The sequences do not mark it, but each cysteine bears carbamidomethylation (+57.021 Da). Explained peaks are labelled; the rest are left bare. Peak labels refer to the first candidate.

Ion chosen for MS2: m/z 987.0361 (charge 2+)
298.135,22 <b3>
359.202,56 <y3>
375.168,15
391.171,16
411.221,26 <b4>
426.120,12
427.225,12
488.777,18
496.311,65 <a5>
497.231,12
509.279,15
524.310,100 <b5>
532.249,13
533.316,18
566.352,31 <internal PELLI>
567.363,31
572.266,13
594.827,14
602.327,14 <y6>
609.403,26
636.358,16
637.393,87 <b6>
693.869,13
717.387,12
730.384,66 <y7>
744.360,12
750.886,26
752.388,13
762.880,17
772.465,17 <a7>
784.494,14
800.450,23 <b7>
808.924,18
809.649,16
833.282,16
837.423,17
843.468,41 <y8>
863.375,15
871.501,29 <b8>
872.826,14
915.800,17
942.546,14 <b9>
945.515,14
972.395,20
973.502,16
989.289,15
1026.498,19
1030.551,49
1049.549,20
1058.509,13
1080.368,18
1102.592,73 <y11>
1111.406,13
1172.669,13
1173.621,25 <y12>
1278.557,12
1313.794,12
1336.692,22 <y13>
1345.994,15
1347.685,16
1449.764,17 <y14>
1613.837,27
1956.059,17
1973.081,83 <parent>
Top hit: APELLIYAASTLQSGVPSR
Certainty: 99%
Matched intensity: 52%; Bond coverage: 11 of 18; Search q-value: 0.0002; From protein: Immunoglobulin kappa variable 1D-8 (IGKV1D-8, A0A087WSZ0); Protein positions: 65-83; Species: Homo sapiens; Precursor neutral mass: 1972.058 Da

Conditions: This sample is of Homo sapiens origin. Peptides were generated by digestion with trypsin. Mass spectrometer: timsTOF Pro. Multiply charged fragments may be listed at their singly charged m/z, since the data were charge-deconvoluted.